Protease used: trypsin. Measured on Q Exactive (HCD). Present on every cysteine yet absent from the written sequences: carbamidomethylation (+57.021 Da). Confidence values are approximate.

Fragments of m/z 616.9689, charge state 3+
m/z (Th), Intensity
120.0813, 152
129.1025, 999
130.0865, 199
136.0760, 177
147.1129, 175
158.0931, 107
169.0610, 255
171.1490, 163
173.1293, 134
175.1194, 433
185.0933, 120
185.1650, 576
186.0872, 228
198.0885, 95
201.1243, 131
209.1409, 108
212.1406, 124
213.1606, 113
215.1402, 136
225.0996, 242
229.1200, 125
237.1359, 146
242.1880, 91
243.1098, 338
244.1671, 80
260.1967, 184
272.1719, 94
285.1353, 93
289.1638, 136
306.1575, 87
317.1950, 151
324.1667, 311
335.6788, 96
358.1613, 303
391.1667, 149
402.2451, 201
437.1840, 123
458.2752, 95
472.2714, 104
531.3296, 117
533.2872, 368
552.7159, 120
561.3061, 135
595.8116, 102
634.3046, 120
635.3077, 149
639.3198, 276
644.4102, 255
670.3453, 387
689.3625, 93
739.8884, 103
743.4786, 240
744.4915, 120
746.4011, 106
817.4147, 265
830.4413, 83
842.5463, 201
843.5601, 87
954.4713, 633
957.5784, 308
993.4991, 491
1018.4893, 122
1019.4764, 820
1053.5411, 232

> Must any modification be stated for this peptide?
No modifications to list.

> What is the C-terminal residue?
R, that is, arginine.

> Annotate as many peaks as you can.
* 954.4713 = y8+
* 175.1194 = y1+
* 670.3453 = y6+
* 533.2872 = y5+
* 243.1098 = internal GGQ
* 324.1667 = internal VSH
* 639.3198 = y11++
* 817.4147 = y7+
* 169.0610 = b2-H2O+
* 1053.5411 = y9+
* 402.2451 = y4+
* 120.0813 = imm F
* 289.1638 = y3+
* 158.0931 = y1-NH3+
* 335.6788 = y6++
* 306.1575 = internal VSH-H2O

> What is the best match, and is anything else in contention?
EGGQTVSHVHFHMLGGR
Confidence in the match: almost certain
Alternative assignments: none

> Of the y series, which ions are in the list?
y1, y3, y4, y5, y6, y7, y8, y9 and y11.

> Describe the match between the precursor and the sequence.
Referenced to the computed m/z of 616.9689, the error is 0.0 ppm.